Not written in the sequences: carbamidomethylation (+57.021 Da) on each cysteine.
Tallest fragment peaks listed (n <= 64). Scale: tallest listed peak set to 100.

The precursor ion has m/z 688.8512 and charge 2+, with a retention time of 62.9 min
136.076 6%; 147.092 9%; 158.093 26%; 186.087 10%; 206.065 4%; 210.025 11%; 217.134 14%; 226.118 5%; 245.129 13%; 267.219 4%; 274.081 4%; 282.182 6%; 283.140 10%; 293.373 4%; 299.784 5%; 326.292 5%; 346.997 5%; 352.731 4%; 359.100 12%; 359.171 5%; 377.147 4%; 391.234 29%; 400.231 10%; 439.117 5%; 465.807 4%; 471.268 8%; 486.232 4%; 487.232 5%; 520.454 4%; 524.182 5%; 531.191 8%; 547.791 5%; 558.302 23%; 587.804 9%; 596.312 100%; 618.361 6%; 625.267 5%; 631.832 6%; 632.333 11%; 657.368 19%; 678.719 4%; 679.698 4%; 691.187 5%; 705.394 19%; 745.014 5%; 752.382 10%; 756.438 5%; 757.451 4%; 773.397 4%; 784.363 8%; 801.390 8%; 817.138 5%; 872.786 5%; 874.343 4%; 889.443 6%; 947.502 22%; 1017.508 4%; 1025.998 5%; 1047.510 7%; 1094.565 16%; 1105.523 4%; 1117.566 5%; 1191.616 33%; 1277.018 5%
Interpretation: NAPFNQSGGLPFK (confidence 99%)
Modified residues: none; Precursor mass error: -0.4 ppm; Explained intensity: 52%; Cleavages seen: 7 of 12; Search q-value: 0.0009; Taxon: Dehalococcoides mccartyi; Neutral mass: 1375.688 Da; Stretches of unproven order: N5-Q6, G8-L10, P11-K13
Peak annotations: 158.093 a2 | 186.087 b2 | 217.134 PF-CO internal | 245.129 PF internal | 283.140 b3 | 359.171 PFN internal | 391.234 y3 | 487.232 PFNQ internal | 547.791 y10^2+ | 587.804 y11-NH3^2+ | 596.312 y11^2+ | 618.361 y6 | 631.832 y12^2+ | 705.394 y7 | 947.502 y9 | 1094.565 y10 | 1191.616 y11

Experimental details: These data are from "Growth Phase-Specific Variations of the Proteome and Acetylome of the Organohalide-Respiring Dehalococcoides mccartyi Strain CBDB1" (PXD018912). Sample origin: Dehalococcoides mccartyi CBDB1. Urea lysis with freeze/thaw and sonication, DTT/IAA, trypsin digestion, C18 desalting; acetyl-lysine peptides enriched with PTMScan antibody beads; nanoLC C18 100 min gradient, Orbitrap Fusion or Q Exactive HF, HCD data-dependent acquisition. Sample details: strain: CBDB1; material: cells; medium: carbonate-buffered synthetic medium with acetate, hydrogen and 1,2,3-trichlorobenzene. Digest: trypsin.